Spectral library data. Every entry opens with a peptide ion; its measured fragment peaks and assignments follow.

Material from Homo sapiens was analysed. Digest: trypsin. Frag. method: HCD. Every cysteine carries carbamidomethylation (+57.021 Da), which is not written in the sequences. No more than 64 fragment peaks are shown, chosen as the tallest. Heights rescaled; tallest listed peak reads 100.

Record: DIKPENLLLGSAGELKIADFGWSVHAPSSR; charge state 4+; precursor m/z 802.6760
110.07 7 H immonium
120.08 6 F immonium
129.10 100
130.07 5
136.08 5
159.09 6 W immonium
201.12 12 a2
227.10 3 internal-PE
229.12 3 b2
242.19 5 internal-IK
327.67 15 y6^2
341.15 5 internal-PEN
420.72 4 y8^2
426.23 3
446.24 26 y4
454.23 6 internal-PENL
517.27 19 y5
539.32 4
567.31 8 internal-PENLL
590.98 4 y16^3
615.80 13 y11^2
654.33 21 y6
680.40 5 internal-PENLLL
697.35 4 b6
708.84 6 y13^2
713.62 5 y27^4
713.87 6 y27^4 isotope
724.70 7 y21^3
745.65 26 y28^4
745.90 33 y28^4 isotope
753.40 5 y7
762.39 6 y22^3
765.38 14 y14^2
773.92 11 y29^4
774.17 16 y29^4 isotope
798.18 5 p-H2O^4
798.42 13 p-NH3^4
798.67 8 p-NH3^4 isotope
799.16 3
800.09 4 y23^3
810.44 8 b7
829.43 8 y15^2
840.43 8 y8
885.97 4 y16^2
897.81 5 b25^3
921.50 5 b26^3
921.82 4
923.52 7 b8
945.17 3
945.49 5
951.17 58 y27^3
952.16 15
979.00 9 y18^2
989.55 5 b19^2
993.86 4 y28^3
1014.52 4 y19^2
1035.54 3
1036.59 3
1058.04 4 y20^2
1086.55 24 y21^2
1143.09 17 y22^2
1199.64 5 y23^2
1219.65 4 b23-NH3^2
1230.61 3 y11
P(correct): 99%